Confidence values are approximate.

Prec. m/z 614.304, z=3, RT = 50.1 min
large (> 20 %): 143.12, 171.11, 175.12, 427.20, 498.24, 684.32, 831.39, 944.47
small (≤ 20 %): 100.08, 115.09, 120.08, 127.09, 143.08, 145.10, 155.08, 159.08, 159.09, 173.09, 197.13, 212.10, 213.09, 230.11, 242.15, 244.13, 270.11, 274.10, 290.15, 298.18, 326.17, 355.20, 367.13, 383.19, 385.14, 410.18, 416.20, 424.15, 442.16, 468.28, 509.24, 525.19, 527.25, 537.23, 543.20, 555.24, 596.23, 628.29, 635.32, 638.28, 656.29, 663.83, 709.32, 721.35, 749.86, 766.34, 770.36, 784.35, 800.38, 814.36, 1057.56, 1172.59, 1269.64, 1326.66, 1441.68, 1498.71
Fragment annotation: 175.12: y1+ +R, 290.15: y2+ +D, 427.20: y3+ +H, 498.24: y4+ +A, 684.32: y5+ +W, 831.39: y6+ +F, 416.20: y6++, 944.47: y7+ +I, 1057.56: y8+ +I, 1172.59: y9+ +D, 1269.64: y10+ +P, 635.32: y10++, 1326.66: y11+ +G, 663.83: y11++, 1441.68: y12+ +D, 721.35: y12++, 1498.71: y13+ +G, 749.86: y13++, 800.38: y14++ +T, 171.11: b2+ +VA, 242.15: b3+ +A, 784.35: b9+, 410.18: y3-NH3+, 814.36: y6-NH3+, 766.34: b9-H2O+, 143.12: a2+, 115.09: int AA-CO, 127.09: int GP-CO, 143.08: int AA, 145.10: int AT-CO, 155.08: int GP, 159.08: int TG, 173.09: int AT, 212.10: int ATG-H2O, 213.09: int PD, 230.11: int ATG, 244.13: int AAT, 270.11: int DGP, 274.10: int TGD, 326.17: int PDI, 383.19: int GPDI, 385.14: int DGPD, 120.08: Imm-F, 159.09: Imm-W
Best match: VAATGDGPDIIFWAHDR, probability 99%
Intensity explained: 89%
Precursor neutral mass: 1839.890 Da
Specificity: one end was not made by the enzyme
Residues the ladder does not order: V1-A2

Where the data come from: enzyme=trypsin. Frag. method: HCD.